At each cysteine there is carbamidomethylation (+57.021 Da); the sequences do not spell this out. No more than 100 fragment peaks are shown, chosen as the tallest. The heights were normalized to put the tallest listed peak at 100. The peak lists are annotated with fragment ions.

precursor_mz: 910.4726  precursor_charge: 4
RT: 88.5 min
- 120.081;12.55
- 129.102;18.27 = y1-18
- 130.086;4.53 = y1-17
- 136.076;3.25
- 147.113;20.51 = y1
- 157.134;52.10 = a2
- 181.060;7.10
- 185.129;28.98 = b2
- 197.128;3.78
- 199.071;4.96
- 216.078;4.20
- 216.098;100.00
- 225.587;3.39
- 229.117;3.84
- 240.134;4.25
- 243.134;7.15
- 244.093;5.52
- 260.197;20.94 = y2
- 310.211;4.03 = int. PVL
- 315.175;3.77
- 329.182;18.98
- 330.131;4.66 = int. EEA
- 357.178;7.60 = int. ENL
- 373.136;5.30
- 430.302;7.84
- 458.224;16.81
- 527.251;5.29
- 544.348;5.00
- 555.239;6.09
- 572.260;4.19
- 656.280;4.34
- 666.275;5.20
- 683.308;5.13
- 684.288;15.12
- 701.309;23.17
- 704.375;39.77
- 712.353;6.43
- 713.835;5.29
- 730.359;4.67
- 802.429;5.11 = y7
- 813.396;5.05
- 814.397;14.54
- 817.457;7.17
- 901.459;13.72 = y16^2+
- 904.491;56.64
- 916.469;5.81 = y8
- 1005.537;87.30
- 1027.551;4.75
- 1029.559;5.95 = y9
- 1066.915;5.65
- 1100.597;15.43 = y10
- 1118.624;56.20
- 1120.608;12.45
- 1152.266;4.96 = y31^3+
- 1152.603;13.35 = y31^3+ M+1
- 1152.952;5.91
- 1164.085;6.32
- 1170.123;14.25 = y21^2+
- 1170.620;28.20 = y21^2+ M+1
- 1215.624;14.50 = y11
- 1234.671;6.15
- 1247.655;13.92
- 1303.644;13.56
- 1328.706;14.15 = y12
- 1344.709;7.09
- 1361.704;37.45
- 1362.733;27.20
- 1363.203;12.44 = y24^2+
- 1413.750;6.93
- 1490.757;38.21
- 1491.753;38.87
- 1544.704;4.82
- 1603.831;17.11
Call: AIEEATSIVEEKPVLVEDTEKIDALNAEVENLK
Est. probability: 90%
Calculated monoisotopic mass: 3637.8826 Da
Cleavages seen: 12 of 32
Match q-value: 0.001
Protein match: Myosin XI (LOC101245463, A0A3Q7GPQ8)
Residues: 956-988
Species: Solanum lycopersicum
Probable co-eluting peptide: SQIENELTSICNGILK, charge 2, m/z 909.97; its peaks: 216.10 b2, 329.18 b3, 430.30 y4, 458.22 b4, 544.35 y5, 701.31 b6, 704.38 y6, 814.40 b7, 817.46 y7, 904.49 y8, 1005.54 y9, 1118.62 y10, 1361.70 y12, 1490.76 y13, 1603.83 y14

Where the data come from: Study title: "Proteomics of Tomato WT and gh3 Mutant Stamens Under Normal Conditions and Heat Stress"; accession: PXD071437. Organism: Solanum lycopersicum. The sample: strain: Micro-Tom; material: stamens from 10 mm floral buds. enzyme=trypsin. Instrument = Q Exactive.